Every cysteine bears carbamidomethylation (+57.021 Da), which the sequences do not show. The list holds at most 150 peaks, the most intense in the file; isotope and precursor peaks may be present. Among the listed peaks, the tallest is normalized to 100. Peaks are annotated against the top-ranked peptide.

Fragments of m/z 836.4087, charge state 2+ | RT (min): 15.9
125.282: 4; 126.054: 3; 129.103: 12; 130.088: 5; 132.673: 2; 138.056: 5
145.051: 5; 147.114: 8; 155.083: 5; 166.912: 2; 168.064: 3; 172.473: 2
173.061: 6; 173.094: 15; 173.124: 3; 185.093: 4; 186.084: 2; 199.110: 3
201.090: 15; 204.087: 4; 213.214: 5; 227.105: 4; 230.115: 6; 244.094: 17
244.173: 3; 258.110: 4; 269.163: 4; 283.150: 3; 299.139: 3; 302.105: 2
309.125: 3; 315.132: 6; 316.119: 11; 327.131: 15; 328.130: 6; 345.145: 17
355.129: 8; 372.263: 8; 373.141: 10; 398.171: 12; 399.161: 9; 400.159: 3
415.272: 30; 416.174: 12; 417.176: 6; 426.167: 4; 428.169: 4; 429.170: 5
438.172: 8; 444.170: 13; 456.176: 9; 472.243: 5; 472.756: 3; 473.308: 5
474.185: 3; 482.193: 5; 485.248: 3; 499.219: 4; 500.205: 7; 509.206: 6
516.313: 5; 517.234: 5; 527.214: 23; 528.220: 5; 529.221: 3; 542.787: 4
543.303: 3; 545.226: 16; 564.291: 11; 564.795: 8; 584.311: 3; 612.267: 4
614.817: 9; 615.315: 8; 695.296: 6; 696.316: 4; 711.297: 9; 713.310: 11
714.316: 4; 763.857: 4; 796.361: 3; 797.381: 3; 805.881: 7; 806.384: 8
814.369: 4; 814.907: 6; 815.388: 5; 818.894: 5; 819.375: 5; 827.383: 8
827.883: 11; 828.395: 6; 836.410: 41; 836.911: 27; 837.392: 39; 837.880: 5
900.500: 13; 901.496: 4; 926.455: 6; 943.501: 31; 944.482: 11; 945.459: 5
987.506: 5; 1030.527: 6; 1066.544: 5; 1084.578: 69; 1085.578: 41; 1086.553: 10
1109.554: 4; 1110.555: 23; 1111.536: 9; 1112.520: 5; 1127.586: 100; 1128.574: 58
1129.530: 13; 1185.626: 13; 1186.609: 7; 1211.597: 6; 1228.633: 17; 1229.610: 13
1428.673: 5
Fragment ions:
147.114 → y1
415.272 → y3
516.313 → y4
943.501 → y8
472.243 → y8 2+
1030.527 → y9
1127.586 → y10
564.291 → y10 2+
1228.633 → y11
614.817 → y11 2+
201.090 → b2
316.119 → b3
373.141 → b4
444.170 → b5
545.226 → b6
129.103 → y1-H2O
130.088 → y1-NH3
926.455 → y8-NH3
1109.554 → y10-H2O
1110.555 → y10-NH3
1211.597 → y11-NH3
355.129 → b4-H2O
426.167 → b5-H2O
527.214 → b6-H2O
711.297 → b8-H2O
173.094 → a2
345.145 → a4
517.234 → a6
827.383 → parent-H2O 2+
827.883 → parent-NH3 2+
185.093 → PS internal
199.110 → TP internal
230.115 → GAT internal
244.094 → NE internal
269.163 → PK[Carbamyl] internal
299.139 → PSN internal
612.267 → PSPSNE internal
528.220 → b6-H2O iso1
529.221 → b6-H2O iso2
564.795 → y10 2+ iso1
615.315 → y11 2+ iso1
First choice: AEDGATPSPSNETPK[Carbamyl]K (0.90)
Molecular formula: C68H110N20O29
Precursor mass error: +16.8 ppm
Intensity explained: 42%
Species: Homo sapiens
Residues the ladder does not order: A1-E2, P9-E12, P14-K15

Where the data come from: Sample: Homo sapiens. Recorded for this sample: strain: HK-2; material: cells; treatment: sodium oxalate. Proteins were proteolysed with trypsin. For these measurements the instrument was Q Exactive and fragmentation was done by HCD.